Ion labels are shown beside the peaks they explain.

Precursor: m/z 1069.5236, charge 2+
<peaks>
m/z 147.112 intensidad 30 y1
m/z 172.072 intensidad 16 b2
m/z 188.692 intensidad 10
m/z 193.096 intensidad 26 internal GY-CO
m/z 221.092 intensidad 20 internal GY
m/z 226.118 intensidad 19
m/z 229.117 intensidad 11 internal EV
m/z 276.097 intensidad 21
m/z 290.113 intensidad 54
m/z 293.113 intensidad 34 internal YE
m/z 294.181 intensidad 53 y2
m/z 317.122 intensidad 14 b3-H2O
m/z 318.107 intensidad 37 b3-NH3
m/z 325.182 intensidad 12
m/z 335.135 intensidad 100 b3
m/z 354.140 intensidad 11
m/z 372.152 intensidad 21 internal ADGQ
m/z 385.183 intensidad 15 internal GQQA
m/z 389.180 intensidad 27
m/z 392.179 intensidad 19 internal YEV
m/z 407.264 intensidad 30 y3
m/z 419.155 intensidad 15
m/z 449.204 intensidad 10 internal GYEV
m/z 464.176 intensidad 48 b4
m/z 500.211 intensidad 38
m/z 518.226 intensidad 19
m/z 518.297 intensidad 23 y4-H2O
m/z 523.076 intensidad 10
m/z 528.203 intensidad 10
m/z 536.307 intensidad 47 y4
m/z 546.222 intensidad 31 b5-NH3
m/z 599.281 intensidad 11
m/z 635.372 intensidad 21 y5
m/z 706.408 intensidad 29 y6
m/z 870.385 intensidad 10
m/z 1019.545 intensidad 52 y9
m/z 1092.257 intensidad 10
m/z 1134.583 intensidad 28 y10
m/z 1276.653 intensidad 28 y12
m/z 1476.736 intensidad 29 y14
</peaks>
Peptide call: NGYEVVAEAADGQQAVELFK
Probability correct: 99%
Modifications: none; Theoretical neutral mass: 2137.0328 Da; Intensity explained: 74%; Source protein: Uncharacterized protein (BG04_1097, A0A0B6AHI6); Organism: Priestia megaterium

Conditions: The origin of the sample is Priestia megaterium NBRC 15308 = ATCC 14581. The proteins underwent trypsin digestion. The experiment used Q Exactive as its mass spectrometer.